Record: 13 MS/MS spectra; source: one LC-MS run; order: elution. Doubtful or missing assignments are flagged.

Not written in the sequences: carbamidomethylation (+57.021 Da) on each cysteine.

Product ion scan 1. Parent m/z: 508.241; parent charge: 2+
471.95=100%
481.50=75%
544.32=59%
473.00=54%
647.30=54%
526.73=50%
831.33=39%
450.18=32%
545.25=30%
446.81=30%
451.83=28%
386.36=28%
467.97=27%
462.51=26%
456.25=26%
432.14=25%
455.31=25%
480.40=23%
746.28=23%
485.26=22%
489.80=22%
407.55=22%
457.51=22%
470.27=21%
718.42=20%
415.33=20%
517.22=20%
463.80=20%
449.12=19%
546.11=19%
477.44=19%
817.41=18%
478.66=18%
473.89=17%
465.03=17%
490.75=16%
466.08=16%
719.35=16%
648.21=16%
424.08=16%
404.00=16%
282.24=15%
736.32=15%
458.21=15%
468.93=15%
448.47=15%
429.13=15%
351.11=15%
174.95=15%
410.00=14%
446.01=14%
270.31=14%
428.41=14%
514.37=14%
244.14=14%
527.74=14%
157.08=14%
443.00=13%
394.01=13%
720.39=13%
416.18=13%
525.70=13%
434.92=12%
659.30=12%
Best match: LAGDDPGGSAR
Estimated confidence: confident
Monoisotopic mass: 1014.4730 Da; Order taken from the database: G3-D4, P6-A10
Matched peaks: b5 = 471.95; y6 = 544.32; y9 = 831.33; y10^2+ = 451.83; y1 = 174.95; a2 or y1-H2O = 157.08; y7 = 659.30

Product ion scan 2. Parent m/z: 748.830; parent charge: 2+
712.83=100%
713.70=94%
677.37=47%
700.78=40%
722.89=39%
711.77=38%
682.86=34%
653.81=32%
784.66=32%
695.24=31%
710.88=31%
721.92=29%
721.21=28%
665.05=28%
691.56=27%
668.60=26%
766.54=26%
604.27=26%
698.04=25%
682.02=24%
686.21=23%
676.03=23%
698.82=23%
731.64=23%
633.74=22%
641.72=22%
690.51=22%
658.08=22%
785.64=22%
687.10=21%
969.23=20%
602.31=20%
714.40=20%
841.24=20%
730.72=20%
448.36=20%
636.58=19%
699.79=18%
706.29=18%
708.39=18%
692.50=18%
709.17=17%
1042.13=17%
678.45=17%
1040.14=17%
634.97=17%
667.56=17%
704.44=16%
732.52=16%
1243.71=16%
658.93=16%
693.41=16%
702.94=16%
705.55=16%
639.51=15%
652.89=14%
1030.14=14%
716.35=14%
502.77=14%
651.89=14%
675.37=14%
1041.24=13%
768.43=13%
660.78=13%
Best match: AGQSIAEM(ox)GSTGTDR
Estimated confidence: probable
Monoisotopic mass: 1495.6573 Da; Order taken from the database: A1-A6, E7-T11, G12-R15
Matched peaks: y9 = 969.23; y4 = 448.36

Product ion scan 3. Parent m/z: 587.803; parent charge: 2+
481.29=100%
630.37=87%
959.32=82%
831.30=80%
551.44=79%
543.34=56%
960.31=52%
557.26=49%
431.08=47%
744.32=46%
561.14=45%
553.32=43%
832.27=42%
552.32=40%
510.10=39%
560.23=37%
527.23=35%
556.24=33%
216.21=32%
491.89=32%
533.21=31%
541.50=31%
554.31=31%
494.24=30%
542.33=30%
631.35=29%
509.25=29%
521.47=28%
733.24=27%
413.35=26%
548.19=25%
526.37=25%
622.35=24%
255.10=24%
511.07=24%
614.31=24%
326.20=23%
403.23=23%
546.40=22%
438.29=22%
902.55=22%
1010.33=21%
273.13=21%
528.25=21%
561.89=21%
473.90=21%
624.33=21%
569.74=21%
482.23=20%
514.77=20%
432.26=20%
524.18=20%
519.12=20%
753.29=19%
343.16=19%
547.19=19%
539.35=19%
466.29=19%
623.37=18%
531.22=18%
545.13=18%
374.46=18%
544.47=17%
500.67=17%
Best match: NTGASNPSSIVK
Estimated confidence: confident
Monoisotopic mass: 1173.5990 Da; Order taken from the database: N1-T2, S8-K12
Matched peaks: y6 = 630.37; y10 = 959.32; y8 = 831.30; y10 iso1 = 960.31; b5 = 431.08; y7 = 744.32; y8 iso1 = 832.27; b2 = 216.21; y5 = 533.21; y6 iso1 = 631.35; b3-H2O = 255.10; a5 = 403.23; y9 = 902.55; b11-H2O = 1010.33; b3 = 273.13; b7-H2O = 624.33; b6 = 545.13

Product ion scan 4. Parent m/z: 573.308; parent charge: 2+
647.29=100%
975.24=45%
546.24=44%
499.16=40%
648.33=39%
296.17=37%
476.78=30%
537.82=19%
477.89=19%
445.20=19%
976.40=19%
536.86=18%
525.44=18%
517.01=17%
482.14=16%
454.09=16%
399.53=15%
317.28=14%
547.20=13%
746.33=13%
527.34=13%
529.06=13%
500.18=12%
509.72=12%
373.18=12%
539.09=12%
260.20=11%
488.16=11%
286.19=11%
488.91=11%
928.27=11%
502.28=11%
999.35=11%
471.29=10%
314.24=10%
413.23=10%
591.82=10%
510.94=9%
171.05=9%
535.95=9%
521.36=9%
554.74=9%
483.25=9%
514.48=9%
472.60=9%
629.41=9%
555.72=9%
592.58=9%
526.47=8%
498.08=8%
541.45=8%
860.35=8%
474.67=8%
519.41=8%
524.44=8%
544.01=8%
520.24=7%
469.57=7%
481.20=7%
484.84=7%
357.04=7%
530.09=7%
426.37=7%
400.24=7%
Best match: AVDNVTTQVAK
Estimated confidence: confident
Monoisotopic mass: 1144.6088 Da; Order taken from the database: none
Matched peaks: y6 = 647.29; y9 = 975.24; y5 = 546.24; b5 = 499.16; y6 iso1 = 648.33; y10^2+ = 537.82; y4 = 445.20; y9 iso1 = 976.40; b5-NH3 = 482.14; y3 = 317.28; y5 iso1 = 547.20; y7 = 746.33; b5 iso1 = 500.18; y9^2+ = 488.16; b3 = 286.19; b9 = 928.27; b10 = 999.35; b2 = 171.05; y8 = 860.35; b5-H2O = 481.20; b4 = 400.24

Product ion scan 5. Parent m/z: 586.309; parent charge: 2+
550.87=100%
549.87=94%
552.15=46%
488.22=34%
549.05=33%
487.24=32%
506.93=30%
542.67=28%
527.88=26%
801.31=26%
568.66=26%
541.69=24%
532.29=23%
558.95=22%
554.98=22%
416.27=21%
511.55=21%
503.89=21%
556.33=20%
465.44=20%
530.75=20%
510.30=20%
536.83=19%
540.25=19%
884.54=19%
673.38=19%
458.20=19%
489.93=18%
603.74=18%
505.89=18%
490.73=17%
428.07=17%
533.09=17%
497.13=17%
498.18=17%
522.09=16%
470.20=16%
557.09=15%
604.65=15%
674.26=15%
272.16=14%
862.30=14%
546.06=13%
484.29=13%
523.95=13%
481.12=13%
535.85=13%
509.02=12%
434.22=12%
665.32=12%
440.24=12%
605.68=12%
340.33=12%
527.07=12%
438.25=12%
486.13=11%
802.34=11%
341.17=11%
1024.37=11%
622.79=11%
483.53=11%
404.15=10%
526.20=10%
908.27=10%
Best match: GNAQQSVAQIR
Estimated confidence: probable
Monoisotopic mass: 1170.6105 Da; Order taken from the database: G1-A3, S6-V7, I10-R11
Matched peaks: y10-H2O^2+ = 549.05; y4 = 487.24; y7 = 801.31; y3 = 416.27; y8^2+ = 465.44; b9 = 884.54; y6 = 673.38; b5-H2O = 481.12; y7 iso1 = 802.34

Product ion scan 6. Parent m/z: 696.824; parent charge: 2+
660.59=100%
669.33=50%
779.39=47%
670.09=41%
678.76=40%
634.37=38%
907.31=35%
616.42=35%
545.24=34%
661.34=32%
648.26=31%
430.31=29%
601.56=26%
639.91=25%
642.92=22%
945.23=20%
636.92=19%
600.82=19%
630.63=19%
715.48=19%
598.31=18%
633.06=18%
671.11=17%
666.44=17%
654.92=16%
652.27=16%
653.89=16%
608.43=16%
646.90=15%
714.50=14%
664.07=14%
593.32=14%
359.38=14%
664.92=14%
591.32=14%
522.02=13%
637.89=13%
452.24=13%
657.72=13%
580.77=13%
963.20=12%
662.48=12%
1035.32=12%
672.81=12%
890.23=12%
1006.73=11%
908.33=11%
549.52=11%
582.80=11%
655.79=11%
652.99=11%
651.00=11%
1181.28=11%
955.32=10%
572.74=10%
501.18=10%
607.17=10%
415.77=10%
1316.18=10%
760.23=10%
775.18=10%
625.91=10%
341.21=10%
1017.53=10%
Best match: QSAAQQYADASPR
Estimated confidence: confident
Monoisotopic mass: 1391.6430 Da; Order taken from the database: S2-A4, S11-R13
Matched peaks: y7 = 779.39; y8 = 907.31; y6 = 616.42; y5 = 545.24; y4 = 430.31; y6-H2O = 598.31; y12^2+ = 633.06; y3 = 359.38; y9 = 1035.32; y8 iso1 = 908.33; b4-NH3 or y3-H2O = 341.21; b10-NH3 or y9-H2O = 1017.53

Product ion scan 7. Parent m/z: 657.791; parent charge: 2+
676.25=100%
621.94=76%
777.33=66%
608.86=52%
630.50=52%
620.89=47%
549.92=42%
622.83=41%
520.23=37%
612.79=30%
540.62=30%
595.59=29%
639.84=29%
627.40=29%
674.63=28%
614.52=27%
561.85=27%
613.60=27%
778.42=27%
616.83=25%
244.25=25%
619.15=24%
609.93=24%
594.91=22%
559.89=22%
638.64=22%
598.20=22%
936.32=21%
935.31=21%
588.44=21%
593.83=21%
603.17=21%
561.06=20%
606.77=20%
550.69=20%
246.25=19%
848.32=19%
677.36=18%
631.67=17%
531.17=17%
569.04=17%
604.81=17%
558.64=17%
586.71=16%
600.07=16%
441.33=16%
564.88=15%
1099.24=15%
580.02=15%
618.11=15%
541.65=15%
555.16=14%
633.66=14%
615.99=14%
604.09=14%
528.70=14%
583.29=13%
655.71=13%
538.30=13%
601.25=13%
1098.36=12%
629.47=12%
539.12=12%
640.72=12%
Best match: SEYSATGVETDR
Estimated confidence: confident
Monoisotopic mass: 1313.5735 Da; Order taken from the database: E9-R12
Matched peaks: y6 = 676.25; y7 = 777.33; y10^2+ = 549.92; y4 = 520.23; y11^2+ = 614.52; y7 iso1 = 778.42; y5 = 619.15; y9 = 935.31; y8 = 848.32; y6 iso1 = 677.36; b5 = 538.30; y10 = 1098.36

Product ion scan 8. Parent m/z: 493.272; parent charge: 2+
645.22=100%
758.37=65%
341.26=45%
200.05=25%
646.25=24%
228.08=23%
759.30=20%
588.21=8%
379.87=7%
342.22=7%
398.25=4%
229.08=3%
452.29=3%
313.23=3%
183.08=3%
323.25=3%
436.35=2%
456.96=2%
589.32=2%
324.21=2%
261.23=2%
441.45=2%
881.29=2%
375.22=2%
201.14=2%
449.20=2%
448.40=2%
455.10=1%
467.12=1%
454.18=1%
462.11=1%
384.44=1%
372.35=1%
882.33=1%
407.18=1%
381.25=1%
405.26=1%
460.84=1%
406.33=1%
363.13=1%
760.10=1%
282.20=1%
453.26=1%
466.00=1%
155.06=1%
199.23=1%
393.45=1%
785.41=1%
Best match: NLIGVNNGGK
Estimated confidence: confident
Monoisotopic mass: 984.5352 Da; Order taken from the database: V5-K10
Matched peaks: y7 = 645.22; y8 = 758.37; b3 = 341.26; a2 = 200.05; y7 iso1 = 646.25; b2 = 228.08; y8 iso1 = 759.30; y6 = 588.21; y8^2+ = 379.87; b4 = 398.25; a3 = 313.23; y9^2+ = 436.35; y6 iso1 = 589.32

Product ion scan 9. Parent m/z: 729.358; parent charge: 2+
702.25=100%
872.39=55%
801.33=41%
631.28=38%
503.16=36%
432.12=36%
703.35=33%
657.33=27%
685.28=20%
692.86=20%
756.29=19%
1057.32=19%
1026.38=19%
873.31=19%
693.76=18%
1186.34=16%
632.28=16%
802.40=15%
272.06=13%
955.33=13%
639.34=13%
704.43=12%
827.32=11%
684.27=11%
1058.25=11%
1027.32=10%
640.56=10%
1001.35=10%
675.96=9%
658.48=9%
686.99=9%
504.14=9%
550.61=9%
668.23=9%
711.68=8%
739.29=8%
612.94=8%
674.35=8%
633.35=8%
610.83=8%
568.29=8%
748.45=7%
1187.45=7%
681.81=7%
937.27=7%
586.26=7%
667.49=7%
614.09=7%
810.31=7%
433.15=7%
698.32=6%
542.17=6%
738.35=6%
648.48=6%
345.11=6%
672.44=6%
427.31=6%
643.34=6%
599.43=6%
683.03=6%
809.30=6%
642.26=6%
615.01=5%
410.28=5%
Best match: ITDAGQAVAQACPR
Estimated confidence: confident
Monoisotopic mass: 1456.7093 Da; Order taken from the database: I1-A4, G5-Q6, P13-R14
Matched peaks: y6 = 702.25; y8 = 872.39; y7 = 801.33; y5 = 631.28; y4 = 503.16; y3 = 432.12; y6 iso1 = 703.35; b7 = 657.33; y6-NH3 = 685.28; b8 = 756.29; y10 = 1057.32; b11 = 1026.38; y8 iso1 = 873.31; b12 = 1186.34; y5 iso1 = 632.28; y7 iso1 = 802.40; y2 = 272.06; b10 = 955.33; b9 = 827.32; y6-H2O = 684.27; y10 iso1 = 1058.25; b11 iso1 = 1027.32; b7 iso1 = 658.48; y4 iso1 = 504.14; b8-NH3 = 739.29; b6-H2O = 568.29; b12 iso1 = 1187.45; b6 = 586.26; b9-NH3 = 810.31; y3 iso1 = 433.15; b8-H2O = 738.35; b9-H2O = 809.30

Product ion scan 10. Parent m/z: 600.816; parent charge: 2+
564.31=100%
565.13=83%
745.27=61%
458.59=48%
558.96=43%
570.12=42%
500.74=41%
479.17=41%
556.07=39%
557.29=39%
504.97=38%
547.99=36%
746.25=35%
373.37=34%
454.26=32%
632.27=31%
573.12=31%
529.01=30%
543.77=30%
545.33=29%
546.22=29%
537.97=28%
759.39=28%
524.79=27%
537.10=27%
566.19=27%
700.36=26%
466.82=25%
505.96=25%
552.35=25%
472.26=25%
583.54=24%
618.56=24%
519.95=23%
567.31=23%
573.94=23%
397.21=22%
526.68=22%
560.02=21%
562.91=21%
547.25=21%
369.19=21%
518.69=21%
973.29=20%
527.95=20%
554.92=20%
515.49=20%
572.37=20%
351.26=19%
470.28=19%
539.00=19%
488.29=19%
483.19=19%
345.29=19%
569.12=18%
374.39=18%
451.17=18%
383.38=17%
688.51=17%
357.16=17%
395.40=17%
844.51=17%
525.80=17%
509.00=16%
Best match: LNEVLMQPEK
Estimated confidence: probable
Monoisotopic mass: 1199.6220 Da; Order taken from the database: L1-N2, Q7-K10
Matched peaks: y6 = 745.27; y6 iso1 = 746.25; y3 or y6^2+ = 373.37; y5 = 632.27; b6 = 700.36; b5-NH3 = 552.35; y8 = 973.29; y4-H2O = 483.19; b5 = 569.12; b3 = 357.16; y7 = 844.51

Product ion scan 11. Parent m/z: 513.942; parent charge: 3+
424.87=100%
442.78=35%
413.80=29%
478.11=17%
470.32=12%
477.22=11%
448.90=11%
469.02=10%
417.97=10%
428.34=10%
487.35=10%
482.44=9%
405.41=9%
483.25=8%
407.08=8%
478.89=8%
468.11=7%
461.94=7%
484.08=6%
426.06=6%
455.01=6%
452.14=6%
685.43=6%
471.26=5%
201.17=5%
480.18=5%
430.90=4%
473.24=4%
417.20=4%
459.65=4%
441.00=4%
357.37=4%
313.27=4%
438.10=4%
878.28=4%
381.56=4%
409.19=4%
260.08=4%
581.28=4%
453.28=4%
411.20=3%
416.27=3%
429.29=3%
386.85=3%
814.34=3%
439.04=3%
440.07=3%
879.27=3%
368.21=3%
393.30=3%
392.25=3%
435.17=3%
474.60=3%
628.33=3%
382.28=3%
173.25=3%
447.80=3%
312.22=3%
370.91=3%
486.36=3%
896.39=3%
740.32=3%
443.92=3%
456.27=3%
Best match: QAKPGEFRSNLHR
Estimated confidence: possible
Matched peaks: y3 or b4 = 424.87; b8-NH3^2+ or b8-H2O^2+ = 448.90

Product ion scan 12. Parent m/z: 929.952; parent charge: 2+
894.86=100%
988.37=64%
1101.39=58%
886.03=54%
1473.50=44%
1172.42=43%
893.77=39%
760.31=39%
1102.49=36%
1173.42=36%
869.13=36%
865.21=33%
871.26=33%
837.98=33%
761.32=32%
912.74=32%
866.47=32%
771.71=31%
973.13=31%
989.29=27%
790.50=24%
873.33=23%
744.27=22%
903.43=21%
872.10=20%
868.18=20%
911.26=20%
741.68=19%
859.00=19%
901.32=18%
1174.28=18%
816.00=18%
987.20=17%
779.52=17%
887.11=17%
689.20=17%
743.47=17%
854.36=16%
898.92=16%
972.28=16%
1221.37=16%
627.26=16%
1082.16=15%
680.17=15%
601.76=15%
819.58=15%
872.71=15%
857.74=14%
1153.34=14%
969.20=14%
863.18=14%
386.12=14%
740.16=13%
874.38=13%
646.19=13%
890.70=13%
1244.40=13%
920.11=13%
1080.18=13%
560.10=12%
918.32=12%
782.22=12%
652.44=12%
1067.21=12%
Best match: ISADNDAALDLAESSPAAK
Estimated confidence: confident
Monoisotopic mass: 1857.8956 Da; Order taken from the database: I1-A7, P16-K19
Matched peaks: y10 = 988.37; y11 = 1101.39; b15 = 1473.50; y12 = 1172.42; y8 = 760.31; y11 iso1 = 1102.49; y12 iso1 = 1173.42; b9 = 871.26; y10 iso1 = 989.29; y9 = 873.33; b9 iso1 = 872.10; y7 = 689.20; b12-NH3 = 1153.34; b10-NH3 = 969.20; y4 = 386.12; b8-H2O = 740.16; y9 iso1 = 874.38; y6 = 560.10

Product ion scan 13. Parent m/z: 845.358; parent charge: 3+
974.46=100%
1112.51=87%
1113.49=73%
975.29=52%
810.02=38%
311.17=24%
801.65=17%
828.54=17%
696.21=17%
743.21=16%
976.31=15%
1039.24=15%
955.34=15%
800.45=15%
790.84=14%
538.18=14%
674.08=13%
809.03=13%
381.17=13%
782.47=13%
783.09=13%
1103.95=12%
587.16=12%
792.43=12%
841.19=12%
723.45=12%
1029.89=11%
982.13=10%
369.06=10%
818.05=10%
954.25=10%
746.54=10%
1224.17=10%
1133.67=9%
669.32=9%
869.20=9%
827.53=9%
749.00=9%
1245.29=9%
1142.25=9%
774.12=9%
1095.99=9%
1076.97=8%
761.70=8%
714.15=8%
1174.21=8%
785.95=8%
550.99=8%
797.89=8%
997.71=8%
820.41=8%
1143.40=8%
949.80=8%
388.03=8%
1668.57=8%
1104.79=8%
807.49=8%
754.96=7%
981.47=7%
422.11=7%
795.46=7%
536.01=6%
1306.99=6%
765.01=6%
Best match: YM(ox)FEPLDTEFGAYFMNYHSR
Estimated confidence: probable
Monoisotopic mass: 2533.0719 Da; Order taken from the database: Y1-M2, P5-L6, D7-T8, E9-G11, A12-Y13, M15-R20
Matched peaks: y16^2+ = 974.46; y18^2+ = 1112.51; b2 = 311.17; y17^2+ = 1039.24; b13^2+ = 790.84; b11^2+ = 674.08; y3-H2O = 381.17; b4 = 587.16; y7 = 954.25; y14^2+ = 869.20; y12^2+ = 761.70; y6 = 807.49

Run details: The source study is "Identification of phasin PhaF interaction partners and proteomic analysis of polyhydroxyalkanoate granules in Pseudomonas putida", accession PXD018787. The sample comes from Pseudomonas putida KT2440. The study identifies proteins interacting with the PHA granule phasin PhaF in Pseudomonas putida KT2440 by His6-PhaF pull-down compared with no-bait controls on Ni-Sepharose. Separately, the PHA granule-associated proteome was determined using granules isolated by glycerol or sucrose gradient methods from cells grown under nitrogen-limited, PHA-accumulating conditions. Pull-down eluates or isolated PHA granules run briefly on SDS-PAGE, two gel slices trypsin-digested; nanoLC on Acclaim PepMap C18 (110 min gradient), LTQ-Orbitrap Velos positive mode, top-15 CID. The enzyme used for digestion was trypsin. Which instrument and fragmentation? LTQ Orbitrap Velos and CID. Fragments were measured at unit resolution, so match them within 0.5 m/z.